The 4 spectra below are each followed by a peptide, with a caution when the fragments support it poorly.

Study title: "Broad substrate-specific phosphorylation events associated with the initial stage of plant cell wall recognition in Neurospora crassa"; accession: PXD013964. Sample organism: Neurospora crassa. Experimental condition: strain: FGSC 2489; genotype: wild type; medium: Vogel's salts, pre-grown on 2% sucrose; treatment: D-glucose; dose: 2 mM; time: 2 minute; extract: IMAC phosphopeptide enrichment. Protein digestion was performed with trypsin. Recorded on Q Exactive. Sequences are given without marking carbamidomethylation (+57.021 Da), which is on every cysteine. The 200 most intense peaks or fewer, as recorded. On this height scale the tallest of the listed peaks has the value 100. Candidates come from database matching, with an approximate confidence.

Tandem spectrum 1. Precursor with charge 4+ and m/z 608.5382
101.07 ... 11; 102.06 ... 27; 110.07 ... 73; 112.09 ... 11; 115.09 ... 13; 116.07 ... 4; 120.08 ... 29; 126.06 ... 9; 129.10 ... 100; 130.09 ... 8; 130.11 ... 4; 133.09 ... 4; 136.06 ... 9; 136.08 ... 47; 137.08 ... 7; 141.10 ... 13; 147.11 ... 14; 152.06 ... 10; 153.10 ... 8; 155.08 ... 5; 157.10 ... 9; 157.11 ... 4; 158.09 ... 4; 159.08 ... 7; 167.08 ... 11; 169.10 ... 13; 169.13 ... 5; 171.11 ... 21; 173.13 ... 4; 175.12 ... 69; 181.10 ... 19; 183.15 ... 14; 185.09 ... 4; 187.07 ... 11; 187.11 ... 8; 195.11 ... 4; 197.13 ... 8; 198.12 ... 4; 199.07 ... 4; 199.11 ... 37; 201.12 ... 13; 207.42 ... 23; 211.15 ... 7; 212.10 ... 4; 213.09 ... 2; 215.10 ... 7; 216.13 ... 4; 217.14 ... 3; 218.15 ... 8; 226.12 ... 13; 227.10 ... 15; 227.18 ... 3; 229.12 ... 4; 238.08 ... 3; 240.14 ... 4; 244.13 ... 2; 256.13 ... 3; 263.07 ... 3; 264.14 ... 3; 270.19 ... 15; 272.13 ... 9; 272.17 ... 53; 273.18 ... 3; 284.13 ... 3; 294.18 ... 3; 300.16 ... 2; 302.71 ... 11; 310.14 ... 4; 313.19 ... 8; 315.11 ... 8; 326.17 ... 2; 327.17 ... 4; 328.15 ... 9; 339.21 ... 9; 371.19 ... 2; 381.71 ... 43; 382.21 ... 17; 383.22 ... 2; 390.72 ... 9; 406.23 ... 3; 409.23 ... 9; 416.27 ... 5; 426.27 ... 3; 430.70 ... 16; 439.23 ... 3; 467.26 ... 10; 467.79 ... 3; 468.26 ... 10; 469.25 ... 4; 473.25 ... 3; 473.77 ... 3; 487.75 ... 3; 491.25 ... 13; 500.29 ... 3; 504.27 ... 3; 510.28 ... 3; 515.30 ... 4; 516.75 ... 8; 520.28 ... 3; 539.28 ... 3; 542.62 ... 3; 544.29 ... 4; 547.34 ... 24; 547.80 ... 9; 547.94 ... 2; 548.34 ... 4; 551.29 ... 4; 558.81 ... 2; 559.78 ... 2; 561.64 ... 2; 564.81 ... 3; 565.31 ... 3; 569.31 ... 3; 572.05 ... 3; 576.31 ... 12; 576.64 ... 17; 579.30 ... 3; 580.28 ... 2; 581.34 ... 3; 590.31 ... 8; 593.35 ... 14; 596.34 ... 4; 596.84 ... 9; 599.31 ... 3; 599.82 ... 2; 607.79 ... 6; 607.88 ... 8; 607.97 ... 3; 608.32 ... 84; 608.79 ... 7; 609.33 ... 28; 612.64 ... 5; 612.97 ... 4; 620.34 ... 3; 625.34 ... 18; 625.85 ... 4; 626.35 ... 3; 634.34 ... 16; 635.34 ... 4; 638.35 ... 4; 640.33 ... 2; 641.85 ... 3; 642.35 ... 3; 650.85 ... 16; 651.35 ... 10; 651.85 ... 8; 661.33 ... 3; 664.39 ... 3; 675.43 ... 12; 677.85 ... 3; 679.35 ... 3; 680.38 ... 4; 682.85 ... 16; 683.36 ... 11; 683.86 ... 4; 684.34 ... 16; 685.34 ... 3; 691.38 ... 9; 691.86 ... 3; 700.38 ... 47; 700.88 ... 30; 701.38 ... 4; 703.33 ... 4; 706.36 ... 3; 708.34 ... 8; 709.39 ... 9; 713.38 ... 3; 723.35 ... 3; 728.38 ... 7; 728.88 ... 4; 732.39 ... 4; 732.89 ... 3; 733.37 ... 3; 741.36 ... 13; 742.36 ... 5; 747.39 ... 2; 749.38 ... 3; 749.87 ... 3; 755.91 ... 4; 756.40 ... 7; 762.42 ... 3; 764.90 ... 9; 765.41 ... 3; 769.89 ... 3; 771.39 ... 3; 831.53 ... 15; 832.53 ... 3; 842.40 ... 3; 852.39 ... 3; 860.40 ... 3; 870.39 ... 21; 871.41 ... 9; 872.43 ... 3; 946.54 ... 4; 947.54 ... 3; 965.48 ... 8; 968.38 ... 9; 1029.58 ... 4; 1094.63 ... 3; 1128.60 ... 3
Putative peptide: RIS[+79.9663]ETDGEVDGVM[+15.9949]DGVKPFKR, probability 0.70; RISET[+79.9663]DGEVDGVM[+15.9949]DGVKPFKR, probability 0.25
Protein: protein-tyrosine-phosphatase (NCU05364, Q1K8L1)
Fragment annotation under the best match: 175.12 -> y1 | 120.08 -> imm F | 102.06 -> imm E | 547.34 -> y4 | 870.39 -> b8-H3PO4 | 625.34 -> y11^2+ | 682.85 -> y12^2+ | 650.85 -> y12-CH4SO^2+ | 684.34 -> b6-H3PO4 | 270.19 -> b2 | 831.53 -> y7 | 741.36 -> b7-H3PO4 | 675.43 -> y5 | 112.09 -> imm R-NH3 | 683.36 -> y12^2+ isotope | 651.35 -> y12-CH4SO^2+ isotope | 272.13 -> internal VDG | 871.41 -> b8-H3PO4 isotope | 968.38 -> b8 | 596.84 -> y10^2+ | 339.21 -> b3-H3PO4 | 651.85 -> y12-CH4SO^2+ 2nd isotope | 416.27 -> y7^2+ | 742.36 -> b7-H3PO4 isotope | 946.54 -> y8 | 158.09 -> y1-NH3 | 157.11 -> y1-H2O | 732.39 -> y13^2+ | 683.86 -> y12^2+ 2nd isotope | 569.31 -> b5-H3PO4 | 947.54 -> y8 isotope | 832.53 -> y7 isotope | 732.89 -> y13^2+ isotope | 685.34 -> b6-H3PO4 isotope

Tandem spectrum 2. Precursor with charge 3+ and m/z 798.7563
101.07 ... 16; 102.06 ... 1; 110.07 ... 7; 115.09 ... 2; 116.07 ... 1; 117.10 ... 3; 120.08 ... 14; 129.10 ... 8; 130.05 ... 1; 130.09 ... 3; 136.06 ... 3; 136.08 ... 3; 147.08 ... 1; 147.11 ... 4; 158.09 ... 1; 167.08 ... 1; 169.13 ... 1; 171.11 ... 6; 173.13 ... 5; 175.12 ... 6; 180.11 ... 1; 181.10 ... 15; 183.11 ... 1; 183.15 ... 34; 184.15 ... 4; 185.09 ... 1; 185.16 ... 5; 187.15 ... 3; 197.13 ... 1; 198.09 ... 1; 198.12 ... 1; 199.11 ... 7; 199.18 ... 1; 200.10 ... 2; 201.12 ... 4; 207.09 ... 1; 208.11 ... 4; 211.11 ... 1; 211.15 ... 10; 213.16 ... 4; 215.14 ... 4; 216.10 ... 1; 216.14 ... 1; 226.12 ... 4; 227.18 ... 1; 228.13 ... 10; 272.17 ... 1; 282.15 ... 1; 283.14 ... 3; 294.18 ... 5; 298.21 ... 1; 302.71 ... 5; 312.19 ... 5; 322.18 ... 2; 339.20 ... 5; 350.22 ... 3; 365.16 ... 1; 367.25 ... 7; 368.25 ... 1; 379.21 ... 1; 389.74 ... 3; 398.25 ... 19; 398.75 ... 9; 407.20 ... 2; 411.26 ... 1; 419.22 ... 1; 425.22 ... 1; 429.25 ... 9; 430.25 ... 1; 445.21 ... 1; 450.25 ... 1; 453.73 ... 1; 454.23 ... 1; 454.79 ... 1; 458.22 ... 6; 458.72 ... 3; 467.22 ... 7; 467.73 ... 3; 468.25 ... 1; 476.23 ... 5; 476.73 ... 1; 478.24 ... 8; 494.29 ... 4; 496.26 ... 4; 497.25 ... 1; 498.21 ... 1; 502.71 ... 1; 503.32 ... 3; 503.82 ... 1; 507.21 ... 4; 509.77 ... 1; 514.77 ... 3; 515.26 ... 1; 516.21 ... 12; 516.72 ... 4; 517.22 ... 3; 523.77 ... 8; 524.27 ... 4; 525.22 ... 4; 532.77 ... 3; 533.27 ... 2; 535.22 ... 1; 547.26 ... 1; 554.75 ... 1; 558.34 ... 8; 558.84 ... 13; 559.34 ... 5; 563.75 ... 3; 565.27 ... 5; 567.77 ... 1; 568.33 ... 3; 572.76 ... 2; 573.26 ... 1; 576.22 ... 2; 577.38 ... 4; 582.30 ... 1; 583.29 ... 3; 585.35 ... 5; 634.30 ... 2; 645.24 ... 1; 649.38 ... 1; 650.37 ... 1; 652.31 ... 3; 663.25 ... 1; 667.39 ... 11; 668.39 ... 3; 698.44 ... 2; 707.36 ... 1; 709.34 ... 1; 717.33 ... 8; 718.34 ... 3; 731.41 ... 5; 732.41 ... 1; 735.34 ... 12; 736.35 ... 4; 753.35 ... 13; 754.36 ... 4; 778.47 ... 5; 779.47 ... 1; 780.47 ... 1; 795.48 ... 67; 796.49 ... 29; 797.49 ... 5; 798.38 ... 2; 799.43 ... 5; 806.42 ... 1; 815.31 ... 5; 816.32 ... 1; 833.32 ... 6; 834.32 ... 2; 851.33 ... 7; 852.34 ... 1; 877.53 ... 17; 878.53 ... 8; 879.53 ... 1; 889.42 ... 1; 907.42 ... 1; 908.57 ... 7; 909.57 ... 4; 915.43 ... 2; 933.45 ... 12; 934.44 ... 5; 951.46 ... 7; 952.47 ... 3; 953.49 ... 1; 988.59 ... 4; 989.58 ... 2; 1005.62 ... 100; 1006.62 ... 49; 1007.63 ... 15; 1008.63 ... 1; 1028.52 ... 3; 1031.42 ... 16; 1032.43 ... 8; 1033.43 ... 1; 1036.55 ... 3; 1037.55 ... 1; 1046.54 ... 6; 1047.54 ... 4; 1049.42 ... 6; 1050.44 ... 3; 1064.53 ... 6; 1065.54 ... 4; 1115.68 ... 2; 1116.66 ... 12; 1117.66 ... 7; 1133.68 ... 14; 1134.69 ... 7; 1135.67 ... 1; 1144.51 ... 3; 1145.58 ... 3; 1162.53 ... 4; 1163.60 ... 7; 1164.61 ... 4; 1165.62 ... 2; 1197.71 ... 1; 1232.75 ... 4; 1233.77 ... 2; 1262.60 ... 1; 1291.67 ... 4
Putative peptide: SLSHASST[+79.9663]PTLVQPIPIRPGQK, probability 0.45; SLS[+79.9663]HASSTPTLVQPIPIRPGQK, probability 0.25; SLSHASS[+79.9663]TPTLVQPIPIRPGQK, probability 0.20; SLSHAS[+79.9663]STPTLVQPIPIRPGQK, probability 0.05
Protein: Myosin type-2 heavy chain 2 (myo2, Q7SF97)
Fragment annotation under the best match: 1005.62 -> y9 | 795.48 -> y7 | 1006.62 -> y9 isotope | 183.15 -> internal PI-CO | 796.49 -> y7 isotope | 398.25 -> y7^2+ | 101.07 -> imm Q | 1031.42 -> b10-H2O | 1007.63 -> y9 2nd isotope | 181.10 -> internal PT-H2O | 1133.68 -> y10 | 753.35 -> b8-H3PO4 | 558.84 -> y10-NH3^2+ | 1116.66 -> y10-NH3 | 735.34 -> b14-NH3^2+ | 516.21 -> b10-H2O^2+ | 211.15 -> internal PI | 228.13 -> internal VQ | 429.25 -> y4 | 398.75 -> y7^2+ isotope | 129.10 -> y1-H2O | 1032.43 -> b10-H2O isotope | 478.24 -> b5-H2O | 367.25 -> internal PIR | 199.11 -> internal PT | 908.57 -> y8 | 1163.60 -> b12-H3PO4 | 110.07 -> imm H | 851.33 -> b8 | 951.46 -> b10-H3PO4 | 1117.66 -> y10-NH3 isotope | 1134.69 -> y10 isotope | 1064.53 -> b11-H3PO4 | 171.11 -> internal PT-CO | 1049.42 -> b10 | 833.32 -> b8-H2O | 797.49 -> y7 2nd isotope | 559.34 -> y10-NH3^2+ isotope | 294.18 -> internal PTL-H2O | 185.16 -> internal LV-CO | 565.27 -> b6-H2O | 173.13 -> a2 | 778.47 -> y7-NH3 | 312.19 -> internal PTL | 339.20 -> internal QPI | 585.35 -> y5 | 476.23 -> b10-H3PO4^2+ | 988.59 -> y9-NH3 | 516.72 -> b10-H2O^2+ isotope | 226.12 -> internal QP | 1065.54 -> b11-H3PO4 isotope | 1162.53 -> b11 | 1164.61 -> b12-H3PO4 isotope | 1291.67 -> b13-H3PO4 | 1232.75 -> y11 | 496.26 -> b5 | 213.16 -> internal LV | 184.15 -> internal PI-CO isotope | 754.36 -> b8-H3PO4 isotope | 577.38 -> internal PIPIR | 147.11 -> y1 | 215.14 -> internal TL | 201.12 -> b2 | 525.22 -> b10^2+ | 909.57 -> y8 isotope | 952.47 -> b10-H3PO4 isotope | 283.14 -> b6-H2O^2+ | 532.77 -> b11-H3PO4^2+ | 517.22 -> b10-H2O^2+ 2nd isotope | 130.09 -> y1-NH3 | 583.29 -> b6 | 568.33 -> y5-NH3 | 187.15 -> internal TL-CO | 1144.51 -> b11-H2O | 652.31 -> b7-H2O | 503.32 -> y9^2+ | 389.74 -> y7-NH3^2+ | 698.44 -> y6 | 572.76 -> b11-H2O^2+ | 1233.77 -> y11 isotope | 989.58 -> y9-NH3 isotope | 407.20 -> b4-H2O | 834.32 -> b8-H2O isotope | 1165.62 -> b12-H3PO4 2nd isotope | 533.27 -> b11-H3PO4^2+ isotope | 1033.43 -> b10-H2O 2nd isotope | 1008.63 -> y9 3rd isotope | 197.13 -> internal TL-H2O | 649.38 -> internal PIRPGQ | 476.73 -> b10-H3PO4^2+ isotope | 430.25 -> y4 isotope | 368.25 -> internal PIR isotope | 425.22 -> b4 | 573.26 -> b11-H2O^2+ isotope | 779.47 -> y7-NH3 isotope | 183.11 -> b2-H2O | 411.26 -> internal PTLV | 780.47 -> y7-NH3 2nd isotope | 198.12 -> internal QP-CO | 454.79 -> y8^2+ | 503.82 -> y9^2+ isotope

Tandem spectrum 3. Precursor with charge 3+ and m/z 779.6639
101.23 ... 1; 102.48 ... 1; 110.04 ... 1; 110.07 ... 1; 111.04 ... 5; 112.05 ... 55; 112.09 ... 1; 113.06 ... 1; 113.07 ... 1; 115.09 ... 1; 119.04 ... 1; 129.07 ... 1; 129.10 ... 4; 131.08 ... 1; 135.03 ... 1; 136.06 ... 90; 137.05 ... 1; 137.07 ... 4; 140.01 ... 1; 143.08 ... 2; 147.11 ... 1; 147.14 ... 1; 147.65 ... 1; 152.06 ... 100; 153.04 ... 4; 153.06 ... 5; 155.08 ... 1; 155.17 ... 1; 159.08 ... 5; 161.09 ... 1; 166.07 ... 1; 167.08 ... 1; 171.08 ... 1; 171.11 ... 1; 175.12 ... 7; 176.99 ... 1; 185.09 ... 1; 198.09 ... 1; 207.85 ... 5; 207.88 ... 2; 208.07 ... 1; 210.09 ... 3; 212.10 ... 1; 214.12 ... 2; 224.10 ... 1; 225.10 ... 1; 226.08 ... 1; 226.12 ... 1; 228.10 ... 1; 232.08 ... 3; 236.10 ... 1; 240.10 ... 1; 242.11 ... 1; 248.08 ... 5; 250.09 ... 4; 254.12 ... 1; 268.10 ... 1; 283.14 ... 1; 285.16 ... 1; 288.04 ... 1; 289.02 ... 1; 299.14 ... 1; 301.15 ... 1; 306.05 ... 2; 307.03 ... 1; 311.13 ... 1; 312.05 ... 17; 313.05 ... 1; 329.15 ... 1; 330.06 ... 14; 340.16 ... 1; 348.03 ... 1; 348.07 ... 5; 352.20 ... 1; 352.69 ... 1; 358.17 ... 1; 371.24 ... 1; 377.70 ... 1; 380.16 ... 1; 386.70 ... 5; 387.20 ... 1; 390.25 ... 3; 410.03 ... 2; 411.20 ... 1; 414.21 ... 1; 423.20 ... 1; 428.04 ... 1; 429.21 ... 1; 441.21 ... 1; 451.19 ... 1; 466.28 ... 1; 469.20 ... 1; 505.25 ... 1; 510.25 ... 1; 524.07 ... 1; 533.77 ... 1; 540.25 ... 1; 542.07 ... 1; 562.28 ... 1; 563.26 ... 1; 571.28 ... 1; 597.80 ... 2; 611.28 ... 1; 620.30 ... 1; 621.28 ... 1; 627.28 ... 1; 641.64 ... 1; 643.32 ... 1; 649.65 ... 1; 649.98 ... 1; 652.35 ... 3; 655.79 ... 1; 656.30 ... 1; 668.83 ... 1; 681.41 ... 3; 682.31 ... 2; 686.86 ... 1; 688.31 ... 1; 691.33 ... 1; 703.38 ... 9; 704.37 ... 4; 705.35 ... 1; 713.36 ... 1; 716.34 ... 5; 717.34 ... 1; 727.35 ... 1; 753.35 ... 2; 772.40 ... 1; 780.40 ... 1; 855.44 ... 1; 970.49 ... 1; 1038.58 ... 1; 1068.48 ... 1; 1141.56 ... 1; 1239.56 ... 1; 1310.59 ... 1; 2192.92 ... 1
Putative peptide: ASS[+79.9663]TTGSAAAAAAGGGPTS[+79.9663]PSESKR, probability 0.30; ASST[+79.9663]TGSAAAAAAGGGPTS[+79.9663]PSESKR, probability 0.20; ASSTT[+79.9663]GSAAAAAAGGGPTS[+79.9663]PSESKR, probability 0.15; ASSTTGS[+79.9663]AAAAAAGGGPTS[+79.9663]PSESKR, probability 0.15
Protein: DNA polymerase epsilon subunit D (NCU03073, Q7SDT7)
Fragment annotation under the best match: 703.38 -> y6 | 175.12 -> y1 | 386.70 -> y7-H3PO4^2+ | 159.08 -> b2 | 390.25 -> y3 | 682.31 -> y14-H2O^2+ | 753.35 -> y16-H2O^2+ | 329.15 -> b4-H3PO4 | 1310.59 -> y13 | 1239.56 -> y12 | 131.08 -> a2 | 228.10 -> b3-H3PO4 | 772.40 -> y7-H3PO4 | 1141.56 -> y12-H3PO4 | 387.20 -> y7-H3PO4^2+ isotope | 611.28 -> y12-H2O^2+ | 1068.48 -> y9 | 112.09 -> imm R-NH3 | 571.28 -> y12-H3PO4^2+ | 970.49 -> y9-H3PO4 | 713.36 -> y16-H3PO4^2+ | 563.26 -> y10^2+ | 352.20 -> y6^2+ | 655.79 -> y13^2+

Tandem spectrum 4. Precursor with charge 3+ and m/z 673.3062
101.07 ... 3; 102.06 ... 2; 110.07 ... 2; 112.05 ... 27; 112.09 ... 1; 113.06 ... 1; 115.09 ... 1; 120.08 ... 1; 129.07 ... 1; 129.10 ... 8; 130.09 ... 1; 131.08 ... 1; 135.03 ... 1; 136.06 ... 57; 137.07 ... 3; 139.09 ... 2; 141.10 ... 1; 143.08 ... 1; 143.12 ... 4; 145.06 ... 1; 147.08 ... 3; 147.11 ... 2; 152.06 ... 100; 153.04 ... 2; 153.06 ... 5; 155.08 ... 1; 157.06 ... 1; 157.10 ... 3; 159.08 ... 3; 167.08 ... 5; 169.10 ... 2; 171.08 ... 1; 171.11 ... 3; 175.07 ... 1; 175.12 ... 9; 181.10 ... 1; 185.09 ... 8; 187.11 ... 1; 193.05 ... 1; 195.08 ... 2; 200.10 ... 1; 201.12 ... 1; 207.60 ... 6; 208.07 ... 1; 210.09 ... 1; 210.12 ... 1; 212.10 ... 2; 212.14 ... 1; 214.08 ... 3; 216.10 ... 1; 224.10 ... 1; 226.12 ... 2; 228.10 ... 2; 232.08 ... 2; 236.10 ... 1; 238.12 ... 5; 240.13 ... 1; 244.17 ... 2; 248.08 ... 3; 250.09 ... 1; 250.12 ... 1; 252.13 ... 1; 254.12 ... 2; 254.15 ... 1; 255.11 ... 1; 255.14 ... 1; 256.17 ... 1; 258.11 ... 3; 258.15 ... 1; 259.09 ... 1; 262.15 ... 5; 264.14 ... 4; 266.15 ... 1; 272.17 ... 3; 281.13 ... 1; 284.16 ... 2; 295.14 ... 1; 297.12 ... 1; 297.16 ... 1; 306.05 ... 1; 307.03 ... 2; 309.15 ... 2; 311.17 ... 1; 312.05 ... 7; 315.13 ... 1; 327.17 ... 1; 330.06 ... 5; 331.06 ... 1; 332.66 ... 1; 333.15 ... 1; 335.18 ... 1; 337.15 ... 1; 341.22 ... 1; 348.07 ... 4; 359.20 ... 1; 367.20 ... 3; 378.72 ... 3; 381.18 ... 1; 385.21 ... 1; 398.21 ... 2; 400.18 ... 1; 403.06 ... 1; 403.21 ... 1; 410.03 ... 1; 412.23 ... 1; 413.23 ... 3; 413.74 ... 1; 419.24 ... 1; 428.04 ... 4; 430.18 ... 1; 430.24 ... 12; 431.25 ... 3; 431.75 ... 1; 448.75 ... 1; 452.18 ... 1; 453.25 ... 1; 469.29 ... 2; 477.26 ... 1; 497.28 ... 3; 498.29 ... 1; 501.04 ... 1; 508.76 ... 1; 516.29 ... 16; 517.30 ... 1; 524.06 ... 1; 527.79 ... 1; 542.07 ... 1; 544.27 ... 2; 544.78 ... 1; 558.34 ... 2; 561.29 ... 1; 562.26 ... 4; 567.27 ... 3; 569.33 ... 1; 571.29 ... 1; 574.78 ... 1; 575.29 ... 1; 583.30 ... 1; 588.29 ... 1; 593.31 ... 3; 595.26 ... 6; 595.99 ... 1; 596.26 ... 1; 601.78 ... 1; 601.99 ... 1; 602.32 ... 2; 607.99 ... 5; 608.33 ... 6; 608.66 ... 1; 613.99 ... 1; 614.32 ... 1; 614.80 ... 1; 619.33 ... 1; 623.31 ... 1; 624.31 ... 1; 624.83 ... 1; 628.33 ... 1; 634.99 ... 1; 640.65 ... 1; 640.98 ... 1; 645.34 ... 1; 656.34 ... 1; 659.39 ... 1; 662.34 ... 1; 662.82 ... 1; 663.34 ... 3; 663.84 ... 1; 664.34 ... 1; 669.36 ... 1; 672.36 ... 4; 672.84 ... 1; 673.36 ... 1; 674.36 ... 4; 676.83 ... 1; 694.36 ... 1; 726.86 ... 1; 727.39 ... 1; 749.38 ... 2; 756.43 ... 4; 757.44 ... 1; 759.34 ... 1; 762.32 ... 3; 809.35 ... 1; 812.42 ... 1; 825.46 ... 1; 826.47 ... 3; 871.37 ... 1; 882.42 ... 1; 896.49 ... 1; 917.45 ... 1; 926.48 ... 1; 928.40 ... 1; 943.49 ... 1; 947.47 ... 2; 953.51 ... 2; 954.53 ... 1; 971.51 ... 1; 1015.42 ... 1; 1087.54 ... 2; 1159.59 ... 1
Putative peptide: RTS[+79.9663]AVPSSTGAS[+79.9663]PTKPSAR, probability 0.55; RT[+79.9663]SAVPSSTGAS[+79.9663]PTKPSAR, probability 0.30
Protein: ELK domain-containing protein (NCU04826, Q7S6K9)
Fragment annotation under the best match: 430.24 -> y4 | 175.12 -> y1 | 595.26 -> b5 | 756.43 -> y7 | 497.28 -> b5-H3PO4 | 762.32 -> b7-NH3 | 413.23 -> y8-H3PO4^2+ | 663.34 -> y14-H3PO4^2+ | 567.27 -> a5 | 378.72 -> y7^2+ | 431.25 -> y4 isotope | 953.51 -> y10-H3PO4 | 558.34 -> y5 | 398.21 -> b4-H3PO4 | 640.65 -> p-H3PO4^3+ | 659.39 -> y6 | 413.74 -> y8-H3PO4^2+ isotope | 664.34 -> y14-H3PO4^2+ 2nd isotope | 477.26 -> y10-H3PO4^2+ | 757.44 -> y7 isotope | 327.17 -> b3-H3PO4 | 640.98 -> p-H3PO4^3+ isotope | 926.48 -> b10-H3PO4 | 112.09 -> imm R-NH3 | 448.75 -> y9-H3PO4^2+ | 571.29 -> y12-H3PO4^2+ | 663.84 -> y14-H3PO4^2+ isotope | 825.46 -> y8-H3PO4 | 896.49 -> y9-H3PO4 | 527.79 -> y11-H3PO4^2+ | 498.29 -> b5-H3PO4 isotope | 882.42 -> y18-H3PO4^2+ | 596.26 -> b5 isotope | 258.15 -> b2 | 412.23 -> y4-H2O